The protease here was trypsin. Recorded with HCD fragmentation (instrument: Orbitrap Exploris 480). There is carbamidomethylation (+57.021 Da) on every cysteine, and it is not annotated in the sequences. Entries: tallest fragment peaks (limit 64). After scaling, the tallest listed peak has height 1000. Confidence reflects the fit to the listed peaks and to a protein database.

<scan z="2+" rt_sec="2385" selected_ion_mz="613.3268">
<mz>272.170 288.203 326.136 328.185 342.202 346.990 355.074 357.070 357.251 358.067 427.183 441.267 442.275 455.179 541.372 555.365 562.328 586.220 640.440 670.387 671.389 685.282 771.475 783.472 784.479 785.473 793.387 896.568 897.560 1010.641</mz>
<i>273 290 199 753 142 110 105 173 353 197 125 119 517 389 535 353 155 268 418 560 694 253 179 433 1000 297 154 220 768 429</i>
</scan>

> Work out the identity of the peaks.
357.251 (y3 +LPK) | 541.372 (y5 +AL) | 640.440 (y6 +V) | 771.475 (y7 +M) | 326.136 (b3 +(pyro)-QVD) | 455.179 (b4 +E) | 586.220 (b5 +M) | 685.282 (b6 +V) | 427.183 (a4)

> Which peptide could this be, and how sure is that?
(pyro)-QVDEMVALLPK - 99%

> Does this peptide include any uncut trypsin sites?
No.

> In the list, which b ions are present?
b3, b4, b5 and b6.